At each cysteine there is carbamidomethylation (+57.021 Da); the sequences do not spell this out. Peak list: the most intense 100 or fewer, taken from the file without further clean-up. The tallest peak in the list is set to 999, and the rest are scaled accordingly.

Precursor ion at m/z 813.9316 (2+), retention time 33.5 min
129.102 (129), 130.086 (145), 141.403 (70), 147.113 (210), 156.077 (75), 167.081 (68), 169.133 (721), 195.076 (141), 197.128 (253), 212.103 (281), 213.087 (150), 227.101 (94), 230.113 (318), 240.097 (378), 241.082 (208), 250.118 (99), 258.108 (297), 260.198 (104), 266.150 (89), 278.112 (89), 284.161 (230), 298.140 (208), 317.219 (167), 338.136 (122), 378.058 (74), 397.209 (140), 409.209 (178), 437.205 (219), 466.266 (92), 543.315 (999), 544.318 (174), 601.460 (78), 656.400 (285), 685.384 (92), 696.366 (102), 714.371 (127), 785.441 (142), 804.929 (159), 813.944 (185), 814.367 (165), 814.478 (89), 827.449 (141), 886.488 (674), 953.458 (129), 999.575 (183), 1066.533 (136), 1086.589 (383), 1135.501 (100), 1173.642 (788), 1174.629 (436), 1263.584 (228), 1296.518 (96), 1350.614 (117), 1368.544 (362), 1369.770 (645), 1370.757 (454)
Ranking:
1. QEPVSSLTELPEAVK, 0.99
PTMs: none | Theoretical neutral mass: 1625.8512 Da | Measured neutral mass: 1625.849 Da
Identified fragments: 543.315 is y_5, 1173.642 is y_11, 169.133 is internal PV-CO, 886.488 is y_8, 1369.770 is y_13, 240.097 is b_2-H2O, 230.113 is a_2, 258.108 is b_2, 656.400 is y_6, 197.128 is internal PV, 284.161 is internal PVS, 437.205 is b_4-NH3, 147.113 is y_1, 298.140 is internal PEA, 241.082 is b_2-NH3, 999.575 is y_9, 544.318 is y_5 13C, 317.219 is y_3, 804.929 is precursor-H2O(2+), 130.086 is y_1-NH3, 785.441 is y_7, 397.209 is internal PEAV, 1066.533 is b_10-H2O, 129.102 is y_1-H2O, 953.458 is b_9-H2O, 338.136 is b_3-NH3, 227.101 is internal EP, 685.384 is y_13(2+), 266.150 is internal PVS-H2O

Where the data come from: Proteins were proteolysed with trypsin. The spectra come from Q Exactive HF, and fragmentation was by HCD.